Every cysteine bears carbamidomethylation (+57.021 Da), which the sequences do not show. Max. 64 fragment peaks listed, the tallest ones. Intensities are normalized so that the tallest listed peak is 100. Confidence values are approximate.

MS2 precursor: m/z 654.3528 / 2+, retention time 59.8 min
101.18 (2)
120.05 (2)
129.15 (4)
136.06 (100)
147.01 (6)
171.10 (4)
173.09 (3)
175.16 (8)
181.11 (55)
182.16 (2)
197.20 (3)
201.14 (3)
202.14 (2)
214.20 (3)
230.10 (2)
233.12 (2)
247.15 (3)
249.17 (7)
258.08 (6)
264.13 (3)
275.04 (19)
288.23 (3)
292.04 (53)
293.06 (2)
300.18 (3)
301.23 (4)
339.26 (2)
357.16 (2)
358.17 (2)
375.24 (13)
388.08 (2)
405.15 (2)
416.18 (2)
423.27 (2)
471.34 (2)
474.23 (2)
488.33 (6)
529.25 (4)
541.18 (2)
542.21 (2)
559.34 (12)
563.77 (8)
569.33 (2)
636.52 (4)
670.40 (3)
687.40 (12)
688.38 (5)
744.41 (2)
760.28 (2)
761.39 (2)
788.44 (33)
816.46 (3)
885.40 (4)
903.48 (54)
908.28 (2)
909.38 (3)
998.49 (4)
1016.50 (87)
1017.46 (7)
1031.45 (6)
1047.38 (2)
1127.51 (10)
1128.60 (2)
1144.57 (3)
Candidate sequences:
1) YQIDTQALSLR	65%
2) YQLDTQALSLR	30%
Neutral mass: 1306.691 Da
Assignments, assuming the first:
y9: 1016.50
y8: 903.48
b2: 292.04
y7: 788.44
b2-NH3: 275.04
y3: 375.24
y5: 559.34
y6: 687.40
y10-NH3: 1127.51
y10-H2O++: 563.77
y1: 175.16
y9 13C: 1017.46
y4: 488.33
y6 13C: 688.38
y8-H2O: 885.40
y9-H2O: 998.49
a2: 264.13
y10: 1144.57
y2: 288.23
y6-NH3: 670.40
y3-H2O: 357.16
y10-NH3 13C: 1128.60
b3: 405.15

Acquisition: The sample analysed here came from Salmonella phage SPN3US. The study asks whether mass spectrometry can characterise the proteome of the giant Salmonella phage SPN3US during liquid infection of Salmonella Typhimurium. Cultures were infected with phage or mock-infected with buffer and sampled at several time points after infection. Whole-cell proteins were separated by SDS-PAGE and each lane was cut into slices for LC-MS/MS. The peptides come from proteins digested with trypsin. Instrument used: Orbitrap Fusion Lumos. Fragment m/z values are accurate only to about 0.5.